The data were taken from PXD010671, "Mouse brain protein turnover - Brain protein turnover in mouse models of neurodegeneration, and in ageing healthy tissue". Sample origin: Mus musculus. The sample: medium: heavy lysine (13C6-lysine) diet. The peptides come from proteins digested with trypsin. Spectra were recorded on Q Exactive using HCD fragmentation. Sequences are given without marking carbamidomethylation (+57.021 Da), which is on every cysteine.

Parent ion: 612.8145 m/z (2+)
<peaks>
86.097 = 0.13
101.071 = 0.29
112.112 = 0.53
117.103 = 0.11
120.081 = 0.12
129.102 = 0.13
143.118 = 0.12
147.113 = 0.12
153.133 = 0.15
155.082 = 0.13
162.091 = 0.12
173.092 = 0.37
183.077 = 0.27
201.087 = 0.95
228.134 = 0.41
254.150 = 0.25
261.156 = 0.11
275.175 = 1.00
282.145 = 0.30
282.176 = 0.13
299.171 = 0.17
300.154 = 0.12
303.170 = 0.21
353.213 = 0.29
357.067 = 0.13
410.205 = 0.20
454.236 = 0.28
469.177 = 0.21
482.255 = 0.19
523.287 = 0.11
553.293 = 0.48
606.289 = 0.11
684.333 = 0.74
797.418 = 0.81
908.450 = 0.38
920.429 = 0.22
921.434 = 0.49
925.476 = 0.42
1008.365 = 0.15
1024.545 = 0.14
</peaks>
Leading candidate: EAVQLMAEAEK(+6.02)
Assignment confidence: very high
Mods: a heavy SILAC label on K11; Chemical formula: C45[13C]6H87N13O19S; Error: -1.5 ppm; Matched intensity: 63%; Protein: Beta-soluble NSF attachment protein (Napb, P28663); Location: 9-19; Taxon: Mus musculus; Precursor neutral mass: 1223.614 Da
Fragment ions: 153.133 -> y1 | 282.176 -> y2 | 353.213 -> y3 | 482.255 -> y4 | 553.293 -> y5 | 684.333 -> y6 | 797.418 -> y7 | 925.476 -> y8 | 1024.545 -> y9 | 201.087 -> b2 | 300.154 -> b3 | 908.450 -> y8-NH3 | 454.236 -> y8-H2O^2 | 183.077 -> b2-H2O | 282.145 -> b3-H2O | 410.205 -> b4-H2O | 523.287 -> b5-H2O | 173.092 -> a2 | 228.134 -> int(VQ) | 299.171 -> int(AVQ) | 86.097 -> imm. L/I | 101.071 -> imm. Q